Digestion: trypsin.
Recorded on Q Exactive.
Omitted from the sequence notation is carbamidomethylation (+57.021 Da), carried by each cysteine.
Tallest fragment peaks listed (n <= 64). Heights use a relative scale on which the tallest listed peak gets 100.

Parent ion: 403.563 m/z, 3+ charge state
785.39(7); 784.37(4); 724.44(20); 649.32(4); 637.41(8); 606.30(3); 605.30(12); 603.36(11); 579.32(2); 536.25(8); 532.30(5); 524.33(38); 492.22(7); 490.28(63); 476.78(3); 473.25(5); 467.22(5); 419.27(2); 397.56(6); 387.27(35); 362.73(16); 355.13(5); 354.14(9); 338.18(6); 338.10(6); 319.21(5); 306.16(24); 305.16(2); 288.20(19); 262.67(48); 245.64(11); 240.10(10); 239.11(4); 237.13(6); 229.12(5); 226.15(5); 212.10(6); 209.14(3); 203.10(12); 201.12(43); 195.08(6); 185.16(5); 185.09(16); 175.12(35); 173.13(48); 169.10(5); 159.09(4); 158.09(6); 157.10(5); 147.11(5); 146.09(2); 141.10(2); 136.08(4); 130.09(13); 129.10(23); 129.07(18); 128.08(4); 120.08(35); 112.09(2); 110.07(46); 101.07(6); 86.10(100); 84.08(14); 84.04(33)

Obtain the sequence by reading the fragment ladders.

The precursor is at m/z 403.563, its charge is 3+, and its neutral mass is 1207.667 Da.

y-ion ladder, read starting at the C-terminus, from H2O plus a proton (19.018):
y1 175.12: +156.10 = R
y2 288.20: +113.08 = L/I
y3 387.27: +99.07 = V
y4 524.33: +137.06 = H
y5 637.41: +113.08 = L/I
y6 724.44: +87.03 = S
Taking the last y ion from MH+ leaves 484.23 = a gap of unknown composition

What the steps support is [484.23]SLHVLR; they leave the rest open. Mass does not tell L from I, so L stands for either.

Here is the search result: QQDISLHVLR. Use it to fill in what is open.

484.23 = QQDI (calculated 484.228)
Calculated mass 1207.667 Da; observed 1207.667 Da.

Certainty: very high
What each peak is: 175.12 y1; 288.20 y2; 387.27 y3; 524.33 y4; 262.67 y4++; 637.41 y5; 319.21 y5++; 724.44 y6; 362.73 y6++; 419.27 y7++; 476.78 y8++; 158.09 y1-NH3; 532.30 y9-NH3++; 239.11 b2-H2O; 240.10 b2-NH3; 354.14 b3-H2O; 355.13 b3-NH3; 467.22 b4-H2O; 101.07 a1; 397.56 p-H2O+++; 173.13 int IS-CO; 201.12 int IS; 209.14 int HV-CO; 229.12 int DI; 237.13 int HV; 338.18 int SLH; 84.04 imm Q-NH3; 86.10 imm L/I; 110.07 imm H; 112.09 imm R-NH3